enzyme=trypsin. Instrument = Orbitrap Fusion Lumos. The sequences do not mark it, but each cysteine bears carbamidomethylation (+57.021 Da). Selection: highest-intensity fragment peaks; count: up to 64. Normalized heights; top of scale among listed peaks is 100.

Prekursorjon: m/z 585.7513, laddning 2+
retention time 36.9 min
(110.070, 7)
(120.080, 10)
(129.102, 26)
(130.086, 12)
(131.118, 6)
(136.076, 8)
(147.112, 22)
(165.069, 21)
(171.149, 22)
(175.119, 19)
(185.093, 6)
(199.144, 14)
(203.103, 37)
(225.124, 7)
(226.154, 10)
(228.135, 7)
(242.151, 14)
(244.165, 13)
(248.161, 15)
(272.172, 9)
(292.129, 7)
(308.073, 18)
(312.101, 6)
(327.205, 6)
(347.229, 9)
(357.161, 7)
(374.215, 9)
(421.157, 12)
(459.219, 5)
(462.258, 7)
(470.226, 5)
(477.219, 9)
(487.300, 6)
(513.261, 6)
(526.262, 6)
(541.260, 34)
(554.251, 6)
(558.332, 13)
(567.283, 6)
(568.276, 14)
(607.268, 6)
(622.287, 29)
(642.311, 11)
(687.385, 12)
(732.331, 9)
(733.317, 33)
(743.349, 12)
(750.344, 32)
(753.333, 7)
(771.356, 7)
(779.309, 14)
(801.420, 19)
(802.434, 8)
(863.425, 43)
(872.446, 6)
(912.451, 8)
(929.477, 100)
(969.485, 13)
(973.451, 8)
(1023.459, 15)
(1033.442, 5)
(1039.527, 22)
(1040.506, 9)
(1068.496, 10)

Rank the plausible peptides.
M(ox)CLQCDVTK
Probability: 99%
Not ruled out: none in contention

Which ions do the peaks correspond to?
863.425 is y7, 733.317 is y6-NH3, 750.344 is y6, 622.287 is y5, 129.102 is y1-H2O, 147.112 is y1, 308.073 is b2, 1023.459 is y8, 248.161 is y2, 130.086 is y1-NH3, 421.157 is b3, 347.229 is y3, 732.331 is y6-H2O, 462.258 is y4, 357.161 is b3-CH4SO